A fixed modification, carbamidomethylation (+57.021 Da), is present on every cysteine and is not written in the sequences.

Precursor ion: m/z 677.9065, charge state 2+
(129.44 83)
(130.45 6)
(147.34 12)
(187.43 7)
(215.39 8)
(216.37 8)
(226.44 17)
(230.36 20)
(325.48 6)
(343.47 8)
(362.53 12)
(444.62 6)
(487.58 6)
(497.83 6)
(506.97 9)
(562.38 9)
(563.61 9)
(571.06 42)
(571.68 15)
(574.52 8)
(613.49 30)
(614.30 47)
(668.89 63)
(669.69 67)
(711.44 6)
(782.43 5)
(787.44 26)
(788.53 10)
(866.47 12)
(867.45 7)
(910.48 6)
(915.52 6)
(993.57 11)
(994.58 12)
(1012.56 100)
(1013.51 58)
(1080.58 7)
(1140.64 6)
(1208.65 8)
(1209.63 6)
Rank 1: LTKPKPQAESKK 99%
Chemical formula: C60H107N17O18
Matched intensity: 54%
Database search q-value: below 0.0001
Protein match: Pleiotrophin (Ptn, P63089)
Protein's organism: Mus musculus
Measured neutral mass: 1353.798 Da
Explained peaks:
- y1, 147.34
- a2, 187.43
- b2, 215.39
- b3-H2O, 325.48
- b3, 343.47
- y3, 362.53
- y9^2+, 506.97
- y5, 562.38
- y10^2+, 571.06
- prec-H2O^2+, 668.89
- y7, 787.44
- y7 13C, 788.53
- y8, 915.52
- b9, 993.57
- y9-H2O, 994.58
- y9, 1012.56
- y9 13C, 1013.51
- b10, 1080.58
- y10, 1140.64
- b11, 1208.65
- b11 13C, 1209.63

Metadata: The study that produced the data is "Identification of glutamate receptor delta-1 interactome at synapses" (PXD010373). The origin of the sample is Mus musculus. Recorded for this sample: strain: Swiss; material: brain synaptic membrane fraction; time: postnatal day 15; extract: immunoprecipitation, on-bead tryptic digest. Digestion: trypsin. MS2 spectra: HCD, acquired on Orbitrap Fusion Lumos. The fragment scans are low resolution (about ±0.5 m/z).